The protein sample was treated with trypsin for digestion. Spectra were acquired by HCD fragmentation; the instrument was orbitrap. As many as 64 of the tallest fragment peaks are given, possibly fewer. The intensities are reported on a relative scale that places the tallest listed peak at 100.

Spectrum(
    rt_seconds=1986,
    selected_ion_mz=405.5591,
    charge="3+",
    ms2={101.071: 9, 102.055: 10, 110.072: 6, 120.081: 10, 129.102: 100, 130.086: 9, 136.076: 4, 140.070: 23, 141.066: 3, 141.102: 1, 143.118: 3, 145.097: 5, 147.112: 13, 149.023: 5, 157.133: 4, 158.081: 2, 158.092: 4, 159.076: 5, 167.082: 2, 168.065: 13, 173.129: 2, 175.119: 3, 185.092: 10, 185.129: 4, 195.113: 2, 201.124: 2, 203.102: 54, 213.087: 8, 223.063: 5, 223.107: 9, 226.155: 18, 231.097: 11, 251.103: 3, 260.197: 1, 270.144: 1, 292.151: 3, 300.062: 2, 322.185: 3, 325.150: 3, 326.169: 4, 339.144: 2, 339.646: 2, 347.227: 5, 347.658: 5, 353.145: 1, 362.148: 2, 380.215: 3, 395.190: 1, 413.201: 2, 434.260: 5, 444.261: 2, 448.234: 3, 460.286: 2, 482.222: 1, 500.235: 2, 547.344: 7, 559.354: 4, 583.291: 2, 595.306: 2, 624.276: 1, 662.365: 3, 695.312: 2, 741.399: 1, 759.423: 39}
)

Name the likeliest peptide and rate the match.
1) TEPKPDLSSLK | confident, 99%

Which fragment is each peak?
102.055,imm(E)
129.102,y1-H2O+
130.086,y1-NH3+
147.112,y1+
203.102,a2+
213.087,b2-H2O+
231.097,b2+
260.197,y2+
326.169,int. PDL
347.227,y3+
380.215,y7++
413.201,int. PDLS
434.260,y4+
444.261,y8++
500.235,int. PDLSS
547.344,y5+
662.365,y6+
759.423,y7+

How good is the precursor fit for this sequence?
The calculated value is m/z 405.5591, and the resulting error is 0.0 ppm.